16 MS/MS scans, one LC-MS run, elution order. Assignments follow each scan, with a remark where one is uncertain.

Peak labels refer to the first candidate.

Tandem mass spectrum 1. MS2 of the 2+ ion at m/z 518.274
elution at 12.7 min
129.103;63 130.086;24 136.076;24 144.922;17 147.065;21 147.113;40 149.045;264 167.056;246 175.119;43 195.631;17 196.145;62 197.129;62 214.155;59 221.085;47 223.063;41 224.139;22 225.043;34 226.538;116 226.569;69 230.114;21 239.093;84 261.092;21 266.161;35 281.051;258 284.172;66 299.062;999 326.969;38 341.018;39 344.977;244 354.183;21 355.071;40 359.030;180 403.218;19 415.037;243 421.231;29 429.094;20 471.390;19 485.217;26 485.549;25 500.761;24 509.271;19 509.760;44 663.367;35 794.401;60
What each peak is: y1-18 at 129.103, y1-17 at 130.086, y1 at 147.113, a2 at 214.155, b2-18 at 224.139, y2-18 at 266.161, y2 at 284.172, y3-18 at 403.218, y3 at 421.231, p-18^2 at 509.271, p-17^2 at 509.760, y5 at 663.367, y6 at 794.401
Possible peptides:
#1 QIMELHHK | probable
Explained intensity: 13%; Observed mass: 1034.533 Da

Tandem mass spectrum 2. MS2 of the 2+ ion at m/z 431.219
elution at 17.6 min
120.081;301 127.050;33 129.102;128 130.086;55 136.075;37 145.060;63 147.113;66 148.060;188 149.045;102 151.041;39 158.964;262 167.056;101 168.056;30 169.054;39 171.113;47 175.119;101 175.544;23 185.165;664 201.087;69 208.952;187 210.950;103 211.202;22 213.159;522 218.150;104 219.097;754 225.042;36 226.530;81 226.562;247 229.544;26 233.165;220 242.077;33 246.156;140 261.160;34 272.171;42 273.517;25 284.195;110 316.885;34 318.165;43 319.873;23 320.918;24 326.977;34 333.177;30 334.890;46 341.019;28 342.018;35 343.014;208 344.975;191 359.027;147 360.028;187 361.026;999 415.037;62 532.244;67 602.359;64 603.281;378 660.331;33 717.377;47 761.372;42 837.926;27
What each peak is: b2-18 at 127.050, y1-18 at 129.102, y1-17 at 130.086, b2 at 145.060, y1 at 147.113, y2 at 218.150, b3-18 at 242.077, y3 at 333.177, y7 at 717.377
Possible peptides:
#1 GSDGLVDAK | probable
Explained intensity: 7%; Protein match: isopentenyl-diphosphate Delta-isomerase (FOMPIDRAFT_1114318, S8EM01); Residues: 228-236; Observed mass: 860.423 Da

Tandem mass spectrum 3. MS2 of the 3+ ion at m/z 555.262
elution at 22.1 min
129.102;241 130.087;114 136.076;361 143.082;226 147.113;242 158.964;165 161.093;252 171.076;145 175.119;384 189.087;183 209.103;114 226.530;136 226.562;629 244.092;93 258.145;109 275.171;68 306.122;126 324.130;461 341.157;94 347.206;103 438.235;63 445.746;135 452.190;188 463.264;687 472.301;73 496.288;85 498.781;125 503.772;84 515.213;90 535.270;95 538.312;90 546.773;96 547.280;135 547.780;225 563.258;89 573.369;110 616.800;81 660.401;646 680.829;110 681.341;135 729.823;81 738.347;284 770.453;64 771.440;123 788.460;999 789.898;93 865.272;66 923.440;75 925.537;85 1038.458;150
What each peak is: y1-18 at 129.102, y1-17 at 130.087, Imm-Y at 136.076, y1 at 147.113, a2 at 161.093, b2-18 at 171.076, b2 at 189.087, y2-17 at 258.145, y2 at 275.171, y3 at 438.235, y8^2 at 535.270, internal DQYR at 563.258, y9^2 at 616.800, y10^2 at 680.829, y11-17^2 at 729.823, y11^2 at 738.347
Possible peptides:
#1 STDQYRPTYNYQK | confident
Explained intensity: 26%; Protein match: DUF1692-domain-containing protein (FOMPIDRAFT_1056111, S8DIE0); Residues: 162-174; Observed mass: 1662.764 Da

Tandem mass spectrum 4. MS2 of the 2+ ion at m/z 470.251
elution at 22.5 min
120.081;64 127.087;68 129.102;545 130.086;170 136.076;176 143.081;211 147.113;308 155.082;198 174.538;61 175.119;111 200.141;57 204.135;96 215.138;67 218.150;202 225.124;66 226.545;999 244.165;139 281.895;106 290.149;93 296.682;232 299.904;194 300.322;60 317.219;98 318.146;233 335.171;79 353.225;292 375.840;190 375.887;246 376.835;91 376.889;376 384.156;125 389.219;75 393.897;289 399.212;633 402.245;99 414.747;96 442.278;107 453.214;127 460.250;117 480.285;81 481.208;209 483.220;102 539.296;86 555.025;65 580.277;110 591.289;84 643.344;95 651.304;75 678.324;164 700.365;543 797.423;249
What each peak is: y1-18 at 129.102, y1-17 at 130.086, Imm-Y at 136.076, b2 at 143.081, y1 at 147.113, y2-18 at 200.141, y2 at 218.150, y3 at 317.219, internal PGY at 318.146, internal GYY at 384.156, y7^2 at 399.212, y4 at 480.285, internal PGYY at 481.208, internal PGYYV at 580.277, y5 at 643.344, y6 at 700.365, y7 at 797.423
Possible peptides:
#1 AAPGYYVAK | confident
Explained intensity: 43%; Observed mass: 938.487 Da

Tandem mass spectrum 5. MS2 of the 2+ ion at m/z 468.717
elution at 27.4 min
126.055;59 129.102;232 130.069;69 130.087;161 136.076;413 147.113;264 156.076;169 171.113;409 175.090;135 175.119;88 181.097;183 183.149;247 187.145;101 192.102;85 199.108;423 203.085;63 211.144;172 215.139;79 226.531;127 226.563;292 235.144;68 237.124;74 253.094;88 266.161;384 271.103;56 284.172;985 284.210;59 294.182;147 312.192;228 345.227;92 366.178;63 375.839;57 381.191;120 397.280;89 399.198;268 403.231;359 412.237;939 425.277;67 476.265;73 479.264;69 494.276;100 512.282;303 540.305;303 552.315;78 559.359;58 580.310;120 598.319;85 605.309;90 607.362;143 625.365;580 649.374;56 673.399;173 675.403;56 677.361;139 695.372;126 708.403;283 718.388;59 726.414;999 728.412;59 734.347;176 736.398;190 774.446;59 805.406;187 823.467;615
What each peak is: a2 at 175.090, y1 at 175.119, b2 at 203.085, y3 at 345.227, y4 at 476.265, y5 at 605.309, y6 at 734.347
Possible peptides:
#1 MAEEMGIR | probable
Explained intensity: 5%; Protein match: Eukaryotic translation initiation factor 5B (FOMPIDRAFT_1038351, S8DXM8); Residues: 1047-1054; Observed mass: 935.419 Da
Likely also present: IPTLIDHK, charge 2, m/z 468.78; its peaks: y1 at 147.113, b2 at 211.144, y2 at 284.172, b3 at 312.192, y3 at 399.198, b4 at 425.277, y4 at 512.282, y5 at 625.365, y6 at 726.414, y7 at 823.467

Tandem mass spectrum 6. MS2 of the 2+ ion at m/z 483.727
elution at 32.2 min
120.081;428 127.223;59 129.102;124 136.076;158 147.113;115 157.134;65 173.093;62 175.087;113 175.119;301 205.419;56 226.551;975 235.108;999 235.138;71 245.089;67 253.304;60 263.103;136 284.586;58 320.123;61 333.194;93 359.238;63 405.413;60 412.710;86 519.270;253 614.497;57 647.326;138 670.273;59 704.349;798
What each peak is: Imm-F at 120.081, y1 at 175.119, a2 at 235.108, b2-18 at 245.089, b2 at 263.103, b3 at 320.123, y3 at 359.238, y4 at 519.270, y5 at 647.326, y6 at 704.349
Possible peptides:
#1 DFGQC[+57.0215]AIR | confident
Explained intensity: 59%; Observed mass: 965.439 Da

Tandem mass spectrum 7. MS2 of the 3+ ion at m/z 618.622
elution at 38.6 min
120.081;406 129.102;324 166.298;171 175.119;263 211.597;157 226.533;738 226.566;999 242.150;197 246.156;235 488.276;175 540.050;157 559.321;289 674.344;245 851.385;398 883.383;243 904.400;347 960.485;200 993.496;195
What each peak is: y1 at 175.119, y2 at 246.156, y4 at 488.276, y5 at 559.321, y6 at 674.344, b8 at 851.385, y8 at 904.400
Possible peptides:
#1 LLAHEGDDVDDDAELAR | probable
Explained intensity: 34%; Protein match: MFS general substrate transporter (FOMPIDRAFT_1022285, S8EK99); Residues: 395-411; Observed mass: 1852.844 Da

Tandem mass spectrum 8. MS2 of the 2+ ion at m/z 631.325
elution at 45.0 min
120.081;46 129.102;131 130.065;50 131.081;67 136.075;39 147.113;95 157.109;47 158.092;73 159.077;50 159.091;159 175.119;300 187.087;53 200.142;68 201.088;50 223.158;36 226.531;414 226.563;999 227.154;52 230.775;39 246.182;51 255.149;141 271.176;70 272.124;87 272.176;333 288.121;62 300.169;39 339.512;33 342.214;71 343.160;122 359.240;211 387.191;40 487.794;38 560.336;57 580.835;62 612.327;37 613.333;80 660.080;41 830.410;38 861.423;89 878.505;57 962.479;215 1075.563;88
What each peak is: y1-18 at 129.102, y1 at 147.113, Imm-W at 159.091, y2 at 246.182, a2 at 272.176, internal TGE at 288.121, b2 at 300.169, y6 at 560.336, y10 at 962.479, y11 at 1075.563
Possible peptides:
#1 WITGEDGTGVVK | confident
Explained intensity: 25%; Protein match: Peptidase M1 leukotriene A4 hydrolase/aminopeptidase C-terminal domain-containing protein (FOMPIDRAFT_1163900, S8FMY8); Residues: 582-593; Observed mass: 1260.635 Da

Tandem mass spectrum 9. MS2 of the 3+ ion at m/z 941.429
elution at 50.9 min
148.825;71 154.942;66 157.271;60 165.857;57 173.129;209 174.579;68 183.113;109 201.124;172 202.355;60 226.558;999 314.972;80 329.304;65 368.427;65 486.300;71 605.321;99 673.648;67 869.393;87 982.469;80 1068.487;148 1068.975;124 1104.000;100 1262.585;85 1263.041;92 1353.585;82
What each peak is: a2 at 173.129, b2-18 at 183.113, b2 at 201.124, y6 at 605.321, y19^2 at 982.469, y21^2 at 1068.487, y22^2 at 1104.000, y27-17^2 at 1353.585
Possible peptides:
#1 VTVDNSAGDTDSLGHNTDGFDVSASNVK | possible
Observed mass: 2821.265 Da

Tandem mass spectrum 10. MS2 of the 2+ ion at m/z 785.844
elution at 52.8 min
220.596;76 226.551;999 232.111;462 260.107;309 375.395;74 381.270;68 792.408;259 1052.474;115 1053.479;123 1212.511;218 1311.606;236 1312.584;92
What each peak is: a2 at 232.111, b2 at 260.107, y7 at 792.408, y9 at 1052.474, y9 isotope at 1053.479, y10 at 1212.511, y11 at 1311.606
Possible peptides:
#1 C[+57.0215]VVC[+57.0215]MEGPQFSTR | probable
Explained intensity: 57%; Protein match: S-methyl-5'-thioadenosine phosphorylase (FOMPIDRAFT_1163698, S8E3Q6); Residues: 174-186; Observed mass: 1569.673 Da

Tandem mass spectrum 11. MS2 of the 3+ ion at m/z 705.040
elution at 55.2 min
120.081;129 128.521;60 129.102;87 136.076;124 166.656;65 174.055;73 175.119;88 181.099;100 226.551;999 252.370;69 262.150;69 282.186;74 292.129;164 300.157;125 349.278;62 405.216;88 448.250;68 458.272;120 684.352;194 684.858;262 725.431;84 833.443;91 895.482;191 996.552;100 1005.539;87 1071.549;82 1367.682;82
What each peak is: Imm-F at 120.081, y1 at 175.119, b3 at 300.157, b13^2 at 684.352, b13^2 isotope at 684.858, y8 at 833.443, y10 at 1071.549, b13 at 1367.682
Possible peptides:
#1 ADLFVTVPAQHTSATLNTAR | probable
Explained intensity: 28%; Protein match: Arrestin C-terminal-like domain-containing protein (FOMPIDRAFT_1062097, S8E0E3); Residues: 259-278; Observed mass: 2112.098 Da

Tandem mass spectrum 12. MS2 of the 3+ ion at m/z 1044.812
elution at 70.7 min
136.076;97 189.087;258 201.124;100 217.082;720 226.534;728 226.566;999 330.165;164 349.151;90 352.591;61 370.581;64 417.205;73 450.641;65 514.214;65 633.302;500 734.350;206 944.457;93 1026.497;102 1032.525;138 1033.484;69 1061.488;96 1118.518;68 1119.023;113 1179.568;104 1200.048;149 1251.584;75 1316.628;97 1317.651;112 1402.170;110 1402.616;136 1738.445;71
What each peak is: Imm-Y at 136.076, a2 at 189.087, internal LS at 201.124, b2 at 217.082, b3 at 330.165, internal YNA at 349.151, b4 at 417.205, b5-18 at 514.214, y6 at 633.302, y7 at 734.350, y17^2 at 944.457, y10 at 1032.525, y19^2 at 1061.488, y20^2 at 1118.518, y20^2 isotope at 1119.023, y11 at 1179.568, b21^2 at 1200.048, y12 at 1316.628
Possible peptides:
#1 SELSDTTYNAYLENSQHFGQITPGNSMK | probable
Explained intensity: 55%; Protein match: Beta-xylanase (FOMPIDRAFT_114031, S8EHI0); Residues: 62-89; Observed mass: 3131.414 Da

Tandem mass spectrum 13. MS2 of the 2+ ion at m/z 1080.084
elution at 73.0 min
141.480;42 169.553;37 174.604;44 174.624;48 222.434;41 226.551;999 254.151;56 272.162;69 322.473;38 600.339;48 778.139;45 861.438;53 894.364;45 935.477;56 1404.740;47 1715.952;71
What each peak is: b3-18 at 254.151, b3 at 272.162, y5 at 600.339, y8 at 935.477, y12 at 1404.740, y15 at 1715.952
Possible peptides:
#1 ATVATPITIQEVYATPEVQK | probable
Explained intensity: 20%; Protein match: BRO domain-containing protein 1 (FOMPIDRAFT_1014869, S8EG37); Residues: 343-362; Observed mass: 2158.153 Da

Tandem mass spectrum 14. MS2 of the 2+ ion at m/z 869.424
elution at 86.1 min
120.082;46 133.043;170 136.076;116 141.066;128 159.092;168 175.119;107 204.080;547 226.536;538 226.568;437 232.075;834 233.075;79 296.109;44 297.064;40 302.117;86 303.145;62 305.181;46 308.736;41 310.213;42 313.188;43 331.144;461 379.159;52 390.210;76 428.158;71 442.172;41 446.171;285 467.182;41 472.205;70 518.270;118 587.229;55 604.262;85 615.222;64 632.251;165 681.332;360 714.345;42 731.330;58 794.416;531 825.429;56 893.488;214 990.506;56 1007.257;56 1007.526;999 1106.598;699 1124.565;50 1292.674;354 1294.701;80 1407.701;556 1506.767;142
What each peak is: a1 at 133.043, Imm-Y at 136.076, Imm-W at 159.092, y1 at 175.119, a2 at 204.080, b2 at 232.075, internal DW at 302.117, internal VNV at 313.188, b3 at 331.144, internal YQS at 379.159, y4 at 390.210, b4-18 at 428.158, b4 at 446.171, y5 at 518.270, b5 at 632.251, y6 at 681.332, y7 at 794.416, y8 at 893.488, y9-17 at 990.506, y9 at 1007.526, y10 at 1106.598, y11 at 1292.674, y12 at 1407.701, y13 at 1506.767
Possible peptides:
#1 C[+57.0215]AVDWVNVLYQSGAR | confident
Explained intensity: 77%; Protein match: Carbohydrate esterase family 16 protein (FOMPIDRAFT_58292, S8DSM8); Residues: 146-160; Observed mass: 1736.833 Da

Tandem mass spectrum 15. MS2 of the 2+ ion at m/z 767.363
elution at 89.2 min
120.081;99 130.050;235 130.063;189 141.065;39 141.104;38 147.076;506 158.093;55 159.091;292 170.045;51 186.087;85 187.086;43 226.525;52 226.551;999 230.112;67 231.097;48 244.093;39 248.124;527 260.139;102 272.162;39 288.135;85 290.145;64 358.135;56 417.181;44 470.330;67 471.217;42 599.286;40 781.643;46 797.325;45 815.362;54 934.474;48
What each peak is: y1-17 at 130.050, y1 at 147.076, a2 at 158.093, Imm-W at 159.091, b2 at 186.087, y2-18 at 230.112, y2-17 at 231.097, internal QD at 244.093, y2 at 248.124, internal WT-28 at 260.139, internal WT at 288.135, b4 at 358.135, y3-17 at 417.181, b5 at 471.217, b6 at 599.286, b8 at 815.362
Possible peptides:
#1 NADGLQDTITAWTQ | confident
Explained intensity: 56%; Protein match: Rhamnogalacturonase A/B/Epimerase-like pectate lyase domain-containing protein (FOMPIDRAFT_68535, S8G7F5); Residues: 727-740; Observed mass: 1532.711 Da

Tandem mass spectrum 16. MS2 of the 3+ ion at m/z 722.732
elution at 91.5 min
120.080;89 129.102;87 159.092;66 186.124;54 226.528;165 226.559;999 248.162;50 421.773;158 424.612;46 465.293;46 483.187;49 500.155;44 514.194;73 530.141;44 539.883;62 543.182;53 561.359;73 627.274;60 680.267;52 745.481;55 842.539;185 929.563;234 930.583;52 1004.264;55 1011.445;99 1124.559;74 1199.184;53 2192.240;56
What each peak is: y1-18 at 129.102, Imm-W at 159.092, b2 at 186.124, y2 at 248.162, y8^2 at 421.773, y9^2 at 465.293, internal PDWD at 514.194, y5 at 561.359, y7 at 745.481, y8 at 842.539, y9 at 929.563, b9 at 1011.445, b10 at 1124.559
Possible peptides:
#1 GKSPQPDWDLISPALTVLTK | probable
Explained intensity: 40%; Observed mass: 2165.174 Da

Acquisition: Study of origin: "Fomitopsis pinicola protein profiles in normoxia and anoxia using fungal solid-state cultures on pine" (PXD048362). The sample comes from Fomitopsis pinicola. The proteins had been digested by trypsin. Instrument of acquisition: Orbitrap Exploris 480.